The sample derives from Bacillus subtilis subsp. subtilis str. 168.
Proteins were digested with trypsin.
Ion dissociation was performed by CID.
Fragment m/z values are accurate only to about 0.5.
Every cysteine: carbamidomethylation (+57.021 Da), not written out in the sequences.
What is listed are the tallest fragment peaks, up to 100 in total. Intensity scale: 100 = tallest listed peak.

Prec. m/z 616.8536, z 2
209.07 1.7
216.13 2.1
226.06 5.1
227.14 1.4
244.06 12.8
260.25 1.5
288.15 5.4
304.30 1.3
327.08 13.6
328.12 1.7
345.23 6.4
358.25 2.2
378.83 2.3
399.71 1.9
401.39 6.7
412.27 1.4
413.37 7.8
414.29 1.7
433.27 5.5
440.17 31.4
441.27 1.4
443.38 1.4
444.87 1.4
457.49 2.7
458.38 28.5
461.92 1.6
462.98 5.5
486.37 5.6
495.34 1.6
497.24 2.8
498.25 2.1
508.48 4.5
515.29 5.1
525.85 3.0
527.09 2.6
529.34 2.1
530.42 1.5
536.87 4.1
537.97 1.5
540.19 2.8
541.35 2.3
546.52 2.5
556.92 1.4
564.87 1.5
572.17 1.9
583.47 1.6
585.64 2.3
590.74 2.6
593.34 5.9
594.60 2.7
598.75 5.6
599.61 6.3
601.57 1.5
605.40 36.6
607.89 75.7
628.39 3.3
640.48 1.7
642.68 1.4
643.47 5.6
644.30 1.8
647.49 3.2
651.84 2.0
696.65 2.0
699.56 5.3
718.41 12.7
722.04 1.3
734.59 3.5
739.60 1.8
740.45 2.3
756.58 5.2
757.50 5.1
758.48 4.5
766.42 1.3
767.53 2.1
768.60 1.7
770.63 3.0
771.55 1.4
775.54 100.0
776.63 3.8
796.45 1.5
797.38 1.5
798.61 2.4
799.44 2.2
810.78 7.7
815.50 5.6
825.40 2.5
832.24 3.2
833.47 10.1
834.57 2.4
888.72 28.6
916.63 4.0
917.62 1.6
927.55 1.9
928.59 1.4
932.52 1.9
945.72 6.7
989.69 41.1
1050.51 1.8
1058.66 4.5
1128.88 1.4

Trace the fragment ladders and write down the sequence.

Since the precursor at m/z 616.8536 has charge 2+, its neutral mass is 1231.693 Da.

With water plus a proton (19.018) as the starting point, the y ladder from the C-terminus reads:
y2 288.15: +269.13 = a mass that would fit L/I + R
y3 401.39: +113.24 = L/I
y5 605.40: +204.01 = a mass that would fit F + G, or G + M(+15.99)
y6 718.41: +113.01 = L/I
y7 775.54: +57.13 = G
y8 888.72: +113.18 = L/I
y9 989.69: +100.97 = T
From the final y ion to the full peptide (MH+): 243.01 = a mass that would fit D + K/Q, or E + N, or G + W, or R + S

b ions: N-terminus first, starting mass one proton (1.007):
b2 244.06: +243.05 = a mass that would fit D + K/Q, or E + N, or G + W, or R + S
b3 345.23: +101.17 = T
b5 515.29: +170.06 = a mass that would fit A + V, or G + L/I
b6 628.39: +113.10 = L/I
b 945.72: +317.33 = a mass that would fit M + W
b 1058.66: +112.94 = L/I
The gap from the last b ion to the whole peptide (MH+, less water) is 156.03, which corresponds to R

So far the sequence reads [243.05 Da]TLGL[204.01 Da]LLR, with masses in place of the unread parts. Any L could be I.

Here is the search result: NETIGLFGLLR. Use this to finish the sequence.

Gap 243.05 -> NE (243.086)
Gap 204.01 -> FG (204.090)
The whole peptide comes to 1231.692 Da, against 1231.693 measured.

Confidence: high
Matched peaks: a2+ = 216.13; b2-H2O+ = 226.06; b2+ = 244.06; y2+ = 288.15; b3-H2O+ = 327.08; b3+ = 345.23; y3+ = 401.39; b4-H2O+ or y4-H2O+ = 440.17; y4+ or b4+ = 458.38; b5-H2O+ = 497.24; b5+ = 515.29; y5+ = 605.40; precursor-H2O++ = 607.89; b6+ = 628.39; y6+ = 718.41; y7+ = 775.54; y7+ 13C = 776.63; b8-NH3+ = 815.50; y8+ = 888.72; b9+ = 945.72; y9+ = 989.69; b10+ = 1058.66